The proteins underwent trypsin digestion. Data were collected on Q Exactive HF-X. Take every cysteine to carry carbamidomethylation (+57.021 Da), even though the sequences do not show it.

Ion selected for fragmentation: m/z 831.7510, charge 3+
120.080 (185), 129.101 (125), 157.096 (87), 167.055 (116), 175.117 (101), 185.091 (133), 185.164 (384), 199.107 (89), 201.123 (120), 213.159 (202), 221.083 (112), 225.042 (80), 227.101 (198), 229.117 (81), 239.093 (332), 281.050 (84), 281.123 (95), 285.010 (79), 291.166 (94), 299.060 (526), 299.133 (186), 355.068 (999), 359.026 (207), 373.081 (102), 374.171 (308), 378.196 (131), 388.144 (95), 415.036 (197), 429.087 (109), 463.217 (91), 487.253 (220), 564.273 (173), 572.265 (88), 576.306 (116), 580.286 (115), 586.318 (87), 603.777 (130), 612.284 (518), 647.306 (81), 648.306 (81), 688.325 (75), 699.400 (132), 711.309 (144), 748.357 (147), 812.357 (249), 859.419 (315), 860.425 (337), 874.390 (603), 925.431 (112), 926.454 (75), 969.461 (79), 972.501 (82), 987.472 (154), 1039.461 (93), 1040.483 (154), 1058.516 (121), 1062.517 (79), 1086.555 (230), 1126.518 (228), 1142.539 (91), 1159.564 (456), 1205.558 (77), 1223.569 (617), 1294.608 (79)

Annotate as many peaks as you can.
120.080 imm F
129.101 y1-18
185.164 a2
213.159 b2
281.123 int(PSN-18)
291.166 y3
299.133 int(PSN)
374.171 int(PEF)
378.196 y4
487.253 int(LPEF)
564.273 y5
580.286 y11-64(2+)
586.318 b5
603.777 y11-17(2+)
612.284 y11(2+)
699.400 b6
711.309 y6
748.357 y7-64
812.357 y7
925.431 y8
1062.517 y10-64
1086.555 b11
1126.518 y10
1159.564 y11-64
1205.558 y11-18
1223.569 y11
1294.608 y12

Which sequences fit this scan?
VLPEFLGGSADLAPSNLTM(ox)WSGSK (prob. 0.99)

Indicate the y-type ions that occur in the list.
y3, y4, y5, y6, y7, y8, y10, y11 and y12.

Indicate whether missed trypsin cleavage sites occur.
No missed cleavages.